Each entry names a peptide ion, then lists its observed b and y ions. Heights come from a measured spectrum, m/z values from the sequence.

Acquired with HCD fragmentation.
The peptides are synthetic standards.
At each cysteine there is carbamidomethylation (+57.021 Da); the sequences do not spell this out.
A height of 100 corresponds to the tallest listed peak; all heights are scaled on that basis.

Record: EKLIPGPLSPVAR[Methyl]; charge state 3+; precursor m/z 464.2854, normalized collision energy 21
456.293 100 "y4"
543.325 81 "y5"
454.272 50 "y9(2+)"
228.650 42 "y4(2+)"
638.387 42 "b6"
368.224 25 "b7(2+)"
377.235 25 "y7(2+)"
272.166 24 "y5(2+)"
484.313 21 "b4"
656.409 17 "y6"
468.282 12 "b9(2+)"
848.524 10 "b8"
935.556 9 "b9"
424.766 8 "b8(2+)"
371.229 5 "b3"
258.145 4 "b2"
260.172 3 "y2"
735.440 3 "b7"
753.462 3 "y7"
810.483 3 "y8"
405.745 2 "y8(2+)"
510.814 2 "y10(2+)"
189.135 1 "y1"
319.697 1 "b6(2+)"

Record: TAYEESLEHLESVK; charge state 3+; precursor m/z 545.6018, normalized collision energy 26
731.857 100 "y12(2+)"
173.092 21 "b2"
650.325 21 "y11(2+)"
585.804 13 "y10(2+)"
767.375 13 "y13(2+)"
521.282 4 "y9(2+)"
712.399 3 "y6"
841.441 3 "y7"
1041.557 3 "y9"
1170.600 3 "y10"
147.113 2 "y1"
333.213 2 "y3"
336.155 2 "b3"
462.256 1 "y4"
575.340 1 "y5"
954.525 1 "y8"

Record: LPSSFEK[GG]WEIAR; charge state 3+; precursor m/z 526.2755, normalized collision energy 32
674.362 100 "y5"
488.283 94 "y4"
359.240 54 "y3"
732.367 54 "y11(2+)"
246.156 25 "y2"
175.119 21 "y1"
916.500 21 "y6"
683.841 12 "y10(2+)"
1045.542 12 "y7"
211.144 11 "b2"
661.319 8 "b6"
903.457 8 "b7"
1192.611 8 "y8"
458.754 7 "y6(2+)"
1279.643 7 "y9"
1366.675 6 "y10"
337.685 5 "y5(2+)"
596.809 5 "y8(2+)"
640.325 5 "y9(2+)"
545.272 4 "b8(2+)"

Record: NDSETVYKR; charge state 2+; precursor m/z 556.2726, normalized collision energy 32
666.393 100 "y5"
882.468 99 "y7"
230.077 79 "b2"
441.738 55 "y7(2+)"
466.277 55 "y3"
795.436 55 "y6"
175.119 50 "y1"
565.346 42 "y4"
499.251 39 "y8(2+)"
997.495 18 "y8"
317.109 14 "b3"
333.700 14 "y5(2+)"
303.214 12 "y2"
398.222 5 "y6(2+)"
446.152 5 "b4"
646.268 2 "b6"

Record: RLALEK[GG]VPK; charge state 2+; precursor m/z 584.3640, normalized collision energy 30
244.166 100 "y2"
924.562 89 "b7"
825.494 17 "b6"
583.356 16 "b5"
147.113 8 "y1"
413.251 7 "b6(2+)"
511.311 7 "b8(2+)"
343.234 4 "y3"
454.314 4 "b4"
462.785 4 "b7(2+)"
585.372 4 "y4"
341.230 2 "b3"
1011.620 2 "y8"
898.536 1 "y7"

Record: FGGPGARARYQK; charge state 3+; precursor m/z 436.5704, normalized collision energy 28
580.818 100 "y11(2+)"
552.307 30 "y10(2+)"
523.796 7 "y9(2+)"
205.097 6 "b2"
517.270 5 "b10(2+)"
262.119 1 "b3"

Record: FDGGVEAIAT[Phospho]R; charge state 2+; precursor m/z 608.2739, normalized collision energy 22
740.334 100 "y6"
953.445 76 "y9"
263.103 57 "b2"
611.291 52 "y5"
476.214 46 "b5"
540.254 32 "y4"
427.170 27 "y3"
605.257 22 "b6"
839.402 22 "y7"
477.226 18 "y9(2+)"
676.294 18 "b7"
377.146 17 "b4"
789.378 15 "b8"
1068.472 15 "y10"
896.424 14 "y8"
320.124 10 "b3"
175.119 6 "y1"
534.740 6 "y10(2+)"
356.133 4 "y2"
420.205 4 "y7(2+)"

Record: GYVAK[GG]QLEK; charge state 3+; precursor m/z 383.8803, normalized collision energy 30
147.113 100 "y1"
221.092 87 "b2"
830.473 84 "y6"
759.436 77 "y5"
517.298 75 "y4"
389.239 48 "y3"
276.155 43 "y2"
415.740 40 "y6(2+)"
320.160 17 "b3"
465.274 16 "y7(2+)"
380.222 13 "y5(2+)"
259.153 4 "y4(2+)"
391.198 2 "b4"
546.806 2 "y8(2+)"

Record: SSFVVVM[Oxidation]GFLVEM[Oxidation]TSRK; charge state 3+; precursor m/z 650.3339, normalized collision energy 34
715.363 100 "y12(2+)"
665.828 95 "y11(2+)"
767.372 93 "y6"
866.440 91 "y7"
1183.614 91 "y10"
322.140 88 "b3"
764.897 86 "y13(2+)"
979.524 81 "y8"
592.311 47 "y10(2+)"
147.113 42 "y1"
421.208 42 "b4"
814.431 42 "y14(2+)"
175.071 40 "b2"
638.329 35 "y5"
1126.593 28 "y9"
1330.649 26 "y11"
491.294 21 "y4"
390.246 16 "y3"
520.277 16 "b5"
490.266 14 "y8(2+)"
563.800 12 "y9(2+)"
887.965 12 "y15(2+)"
303.214 9 "y2"
384.189 9 "y6(2+)"
433.724 7 "y7(2+)"
823.402 7 "b8"

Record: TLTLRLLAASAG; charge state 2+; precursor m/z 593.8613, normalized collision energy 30
953.614 100 "b9"
811.540 76 "b7"
882.577 72 "b8"
147.076 71 "y2"
1040.646 65 "b10"
215.139 63 "b2"
972.584 63 "y10"
234.108 53 "y3"
376.183 26 "y5"
441.792 24 "b8(2+)"
698.456 18 "b6"
585.372 16 "b5"
305.146 14 "y4"
477.311 14 "b9(2+)"
871.536 12 "y9"
520.827 11 "b10(2+)"
316.187 10 "b3"
406.274 8 "b7(2+)"
758.452 8 "y8"
349.732 4 "b6(2+)"
489.267 2 "y6"
556.345 2 "b11(2+)"
429.271 1 "b4"

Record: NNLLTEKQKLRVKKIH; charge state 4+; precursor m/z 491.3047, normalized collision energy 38
156.077 100 "y1"
503.319 12 "y12(3+)"
229.093 11 "b2"
269.161 8 "y2"
541.014 7 "y13(3+)"
639.430 7 "y10(2+)"
754.475 6 "y12(2+)"
575.383 5 "y9(2+)"
511.353 4 "y8(2+)"
703.951 4 "y11(2+)"
342.177 3 "b3"
447.306 3 "y7(2+)"
397.256 2 "y3"
426.622 2 "y10(3+)"
578.709 2 "y14(3+)"
469.637 1 "y11(3+)"
811.017 1 "y13(2+)"

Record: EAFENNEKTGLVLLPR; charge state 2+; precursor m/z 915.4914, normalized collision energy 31
868.561 100 "y8"
272.172 94 "y2"
815.452 71 "y14(2+)"
767.514 53 "y7"
996.656 47 "y9"
498.340 37 "y4"
677.396 36 "y12(2+)"
385.256 22 "y3"
175.119 21 "y1"
1353.785 18 "y12"
850.970 17 "y15(2+)"
741.917 16 "y13(2+)"
1239.742 16 "y11"
597.408 14 "y5"
620.375 14 "y11(2+)"

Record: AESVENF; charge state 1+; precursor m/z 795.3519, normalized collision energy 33
288.119 100 "b3"
201.087 81 "b2"
280.129 49 "y2"
166.086 35 "y1"
516.230 18 "b5"
409.172 15 "y3"
387.187 13 "b4"